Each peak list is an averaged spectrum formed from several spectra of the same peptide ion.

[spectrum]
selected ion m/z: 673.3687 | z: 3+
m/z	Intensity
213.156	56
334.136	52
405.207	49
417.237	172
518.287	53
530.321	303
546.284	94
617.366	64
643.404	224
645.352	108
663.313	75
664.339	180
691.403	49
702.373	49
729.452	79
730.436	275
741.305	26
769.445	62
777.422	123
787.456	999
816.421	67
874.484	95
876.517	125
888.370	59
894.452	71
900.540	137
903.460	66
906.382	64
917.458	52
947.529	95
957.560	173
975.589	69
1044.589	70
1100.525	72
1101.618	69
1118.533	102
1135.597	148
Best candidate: LVFN[Deamidated]AVGGGTGSGLGSLLLER
Probability correct: 0.99
Lower-ranked matches: none
Modifications: deamidation on N4; Chemical formula: C89H148N24O29; Explained intensity: 73%; Stretches of unproven order: L1-V2, F3-A5, L19-R21
Identified fragments: [(213.16, "b(2)"), (334.14, "internal-FN[Deamidated]A"), (417.24, "y(3)"), (518.29, "a(5)"), (530.32, "y(4)"), (546.28, "b(5)"), (617.37, "a(6)"), (643.40, "y(5)"), (645.35, "b(6)"), (702.37, "b(7)"), (730.44, "y(6)"), (769.45, "y(7)-H2O"), (787.46, "y(7)"), (816.42, "b(9)"), (894.45, "y(19)-H2O²⁺"), (900.54, "y(8)"), (903.46, "y(19)²⁺"), (917.46, "b(10)"), (957.56, "y(9)"), (1044.59, "y(10)"), (1100.53, "b(13)-H2O"), (1101.62, "y(11)"), (1118.53, "b(13)")]

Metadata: Sampled organism(s): Zea mays. Which fragmentation method? CID.